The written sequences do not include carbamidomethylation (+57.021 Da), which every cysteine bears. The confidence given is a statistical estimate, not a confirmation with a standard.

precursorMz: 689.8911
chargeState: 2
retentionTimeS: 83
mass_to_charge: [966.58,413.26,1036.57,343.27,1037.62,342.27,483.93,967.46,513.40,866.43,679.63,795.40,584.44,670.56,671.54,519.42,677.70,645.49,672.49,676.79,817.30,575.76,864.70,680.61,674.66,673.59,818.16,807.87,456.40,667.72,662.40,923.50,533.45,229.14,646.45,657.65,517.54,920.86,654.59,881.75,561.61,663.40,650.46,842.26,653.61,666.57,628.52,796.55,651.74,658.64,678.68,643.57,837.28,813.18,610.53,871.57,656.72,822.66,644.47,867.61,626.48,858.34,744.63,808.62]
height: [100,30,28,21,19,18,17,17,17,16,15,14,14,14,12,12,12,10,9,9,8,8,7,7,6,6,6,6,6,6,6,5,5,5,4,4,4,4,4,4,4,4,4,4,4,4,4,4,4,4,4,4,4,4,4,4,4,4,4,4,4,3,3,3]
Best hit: DLLAPWVAGLPAR
Conf.: firm
Alternative assignments: n/a
Chemical formula: C65H103N17O16
Bond coverage: 6 of 12
Precursor neutral mass: 1377.768 Da
Assignments: [(343.27, "y3"), (456.40, "y4"), (513.40, "y5"), (584.44, "y6"), (966.58, "y9"), (483.93, "y9^2+"), (1037.62, "y10"), (519.42, "y10^2+"), (342.27, "b3"), (413.26, "b4"), (795.40, "b7"), (866.43, "b8"), (923.50, "b9"), (1036.57, "b10"), (796.55, "b7 isotope"), (867.61, "b8 isotope"), (967.46, "y9 isotope")]

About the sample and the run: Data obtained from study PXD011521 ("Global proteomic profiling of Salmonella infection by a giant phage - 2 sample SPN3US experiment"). Cells pelleted and boiled in SDS buffer; SDS-PAGE with six gel slices per lane; TCEP reduction, iodoacetamide alkylation, trypsin digestion; label-free HPLC-ESI-MS/MS on an LTQ Orbitrap Velos Pro. Cleaved with trypsin. Instrument used: LTQ Orbitrap Velos. Low-resolution MS/MS; allow 0.5 m/z on fragment masses.